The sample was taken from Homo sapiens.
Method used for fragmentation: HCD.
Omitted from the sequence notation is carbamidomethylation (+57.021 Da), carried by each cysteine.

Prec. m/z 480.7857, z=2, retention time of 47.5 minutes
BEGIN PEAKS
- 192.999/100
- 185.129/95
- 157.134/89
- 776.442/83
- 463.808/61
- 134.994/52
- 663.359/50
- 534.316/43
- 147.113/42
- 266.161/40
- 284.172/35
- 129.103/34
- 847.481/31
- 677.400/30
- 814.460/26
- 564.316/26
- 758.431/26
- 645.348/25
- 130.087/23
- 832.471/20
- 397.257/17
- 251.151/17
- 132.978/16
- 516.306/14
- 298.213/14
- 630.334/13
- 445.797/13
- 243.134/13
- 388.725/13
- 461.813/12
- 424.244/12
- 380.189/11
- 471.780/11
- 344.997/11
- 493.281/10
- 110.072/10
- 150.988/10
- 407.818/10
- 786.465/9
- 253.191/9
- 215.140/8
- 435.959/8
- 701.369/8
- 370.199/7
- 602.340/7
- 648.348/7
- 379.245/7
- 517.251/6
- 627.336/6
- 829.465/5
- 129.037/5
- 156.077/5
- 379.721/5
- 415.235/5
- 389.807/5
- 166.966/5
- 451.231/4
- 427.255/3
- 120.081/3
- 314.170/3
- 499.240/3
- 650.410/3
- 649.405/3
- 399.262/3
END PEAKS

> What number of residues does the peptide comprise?
Peptide length = 8 residues.

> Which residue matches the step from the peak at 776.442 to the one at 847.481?
That is a gap of 71.039, so it matches alanine (A) (residue mass 71.037).

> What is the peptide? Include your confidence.
- LALEHLHK (confidence 99%)

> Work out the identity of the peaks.
185.129 is b(2) | 157.134 is a(2) | 776.442 is y(6) | 663.359 is y(5) | 534.316 is y(4) | 147.113 is y(1) | 266.161 is y(2)-H2O | 284.172 is y(2) | 129.103 is y(1)-H2O | 847.481 is y(7) | 677.400 is b(6) | 814.460 is b(7) | 564.316 is b(5) | 758.431 is y(6)-H2O | 645.348 is y(5)-H2O | 130.087 is y(1)-NH3 | 397.257 is y(3) | 251.151 is int. HL | 516.306 is y(4)-H2O | 298.213 is b(3) | 243.134 is int. LE | 388.725 is y(6)++ | 424.244 is y(7)++ | 471.780 is parent-H2O++ | 493.281 is int. LEHL | 110.072 is Imm-H | 786.465 is a(7) | 215.140 is int. LE-CO | 379.245 is y(3)-H2O | 517.251 is int. EHLH | 829.465 is y(7)-H2O | 379.721 is y(6)-H2O++ | 415.235 is y(7)-H2O++ | 451.231 is int. ALEH | 427.255 is b(4) | 314.170 is int. ALE | 649.405 is a(6) | 399.262 is a(4)

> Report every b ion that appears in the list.
b2, b3, b4, b5, b6 and b7.

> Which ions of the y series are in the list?
y1, y2, y3, y4, y5, y6 and y7.

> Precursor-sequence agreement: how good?
We calculate m/z 480.7849, so the error is +1.7 ppm.

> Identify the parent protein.
Ribosomal protein S6 kinase alpha-4 (RPS6KA4, O75676), residues 147 to 154 (not unique: other genes encoding it, 1).